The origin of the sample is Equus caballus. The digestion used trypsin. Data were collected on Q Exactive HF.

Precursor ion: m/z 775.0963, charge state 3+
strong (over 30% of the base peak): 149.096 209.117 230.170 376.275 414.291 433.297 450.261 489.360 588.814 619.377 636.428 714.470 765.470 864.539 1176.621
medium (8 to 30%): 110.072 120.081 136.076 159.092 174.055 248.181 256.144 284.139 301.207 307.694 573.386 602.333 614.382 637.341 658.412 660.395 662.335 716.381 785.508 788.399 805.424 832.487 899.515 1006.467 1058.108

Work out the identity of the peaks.
120.081 [imm F]; 136.076 [imm Y]; 159.092 [imm W]; 230.170 [whole tag]; 256.144 [internal PW-CO]; 284.139 [internal PW]; 307.694 [b3++]; 376.275 [y1]; 450.261 [b6++]; 489.360 [y2]; 588.814 [b8++]; 614.382 [b3]; 636.428 [y3]; 637.341 [b9++]; 765.470 [y4]; 864.539 [y5]; 899.515 [b6]; 1176.621 [b8]

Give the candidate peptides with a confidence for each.
[+229.1629]-RLDGIDYNPWVEFIK[+229.1629] (high, 99%)

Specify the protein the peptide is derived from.
Kynurenine--oxoglutarate transaminase 1 (KYAT1, A0A3Q2H247), residues 111 to 125.